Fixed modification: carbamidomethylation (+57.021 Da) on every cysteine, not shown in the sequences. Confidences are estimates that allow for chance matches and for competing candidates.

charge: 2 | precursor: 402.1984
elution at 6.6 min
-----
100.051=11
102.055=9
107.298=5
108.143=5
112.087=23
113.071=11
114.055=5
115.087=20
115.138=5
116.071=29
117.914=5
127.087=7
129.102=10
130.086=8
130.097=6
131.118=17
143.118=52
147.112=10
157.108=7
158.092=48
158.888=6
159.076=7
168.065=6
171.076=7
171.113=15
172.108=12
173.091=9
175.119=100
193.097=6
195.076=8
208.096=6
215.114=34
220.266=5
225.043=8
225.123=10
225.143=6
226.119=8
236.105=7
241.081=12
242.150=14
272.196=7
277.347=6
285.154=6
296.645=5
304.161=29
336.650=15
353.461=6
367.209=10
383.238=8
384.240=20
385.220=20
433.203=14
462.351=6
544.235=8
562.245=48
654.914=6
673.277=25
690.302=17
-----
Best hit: LGAEEER
Confidence: 0.85
Competing matches: another sequence or form, 0.15
Formula: C32H54N10O14
Calculated mass: 802.3821 Da
Error: +0.2 ppm
Explained intensity: 51%
What each peak is:
- y1, 175.119
- y2, 304.161
- y3, 433.203
- y4, 562.245
- y6, 690.302
- b2, 171.113
- b3, 242.150
- y1-H2O, 157.108
- y1-NH3, 158.092
- y4-H2O, 544.235
- y6-NH3, 673.277
- y6-H2O++, 336.650
- a2, 143.118
- Imm-E, 102.055
- Imm-R-NH3, 112.087

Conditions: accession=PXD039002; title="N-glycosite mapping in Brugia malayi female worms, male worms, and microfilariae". The sample analysed here came from Brugia malayi. Sample details: material: microfilariae; time: microfilariae; treatment: PNGase F deglycosylation in 18O water; extract: total tryptic peptides (no enrichment). The peptides come from proteins digested with trypsin. MS2 spectra: HCD, acquired on Q Exactive.